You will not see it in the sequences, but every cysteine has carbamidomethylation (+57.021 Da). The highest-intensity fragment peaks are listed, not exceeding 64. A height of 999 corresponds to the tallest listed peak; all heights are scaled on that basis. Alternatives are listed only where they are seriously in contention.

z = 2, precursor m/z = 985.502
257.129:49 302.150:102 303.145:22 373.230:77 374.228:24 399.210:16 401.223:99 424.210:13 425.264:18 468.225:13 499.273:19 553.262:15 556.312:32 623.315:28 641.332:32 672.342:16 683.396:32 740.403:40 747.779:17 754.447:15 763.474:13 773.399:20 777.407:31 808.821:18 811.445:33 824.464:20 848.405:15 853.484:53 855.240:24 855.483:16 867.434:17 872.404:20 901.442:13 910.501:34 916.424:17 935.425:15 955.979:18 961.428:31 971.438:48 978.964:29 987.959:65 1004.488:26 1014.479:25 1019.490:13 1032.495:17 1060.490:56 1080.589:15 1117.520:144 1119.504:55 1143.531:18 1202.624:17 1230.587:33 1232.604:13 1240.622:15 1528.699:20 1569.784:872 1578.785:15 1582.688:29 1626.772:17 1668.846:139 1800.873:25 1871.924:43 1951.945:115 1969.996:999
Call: VAMVPIEIGGSSGTDYFVK
Confidence in the match: 90%
Lower-ranked matches: nothing close
Modified residues: none
Chemical formula: C89H140N20O28S
Theoretical neutral mass: 1968.9867 Da
Intensity explained: 66%
Bond coverage: 7 of 18
Protein match: Membrane fusion protein, multidrug efflux system (SAMN05444388_104358, A0A1M5MYU6)
Position in protein: 326-344
Species: Flavobacterium johnsoniae
Neutral mass: 1968.989 Da
Order taken from the database: V1-M3, P5-E7, G10-S11, S12-D15, Y16-K19
Fragment ions:
302.150  b3
401.223  b4
556.312  y4
740.403  b7
853.484  b8
910.501  b9
916.424  y8
1060.490  y10
1117.520  y11
1230.587  y12
1569.784  y15
1668.846  y16
1969.996  parent

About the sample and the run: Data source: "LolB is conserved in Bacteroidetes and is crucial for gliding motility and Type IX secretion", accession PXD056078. Species sampled: Flavobacterium johnsoniae. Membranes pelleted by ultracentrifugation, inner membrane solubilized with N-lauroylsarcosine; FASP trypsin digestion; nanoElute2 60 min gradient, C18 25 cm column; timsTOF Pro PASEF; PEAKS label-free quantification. Peptides were generated by digestion with trypsin. Data were collected on timsTOF Pro.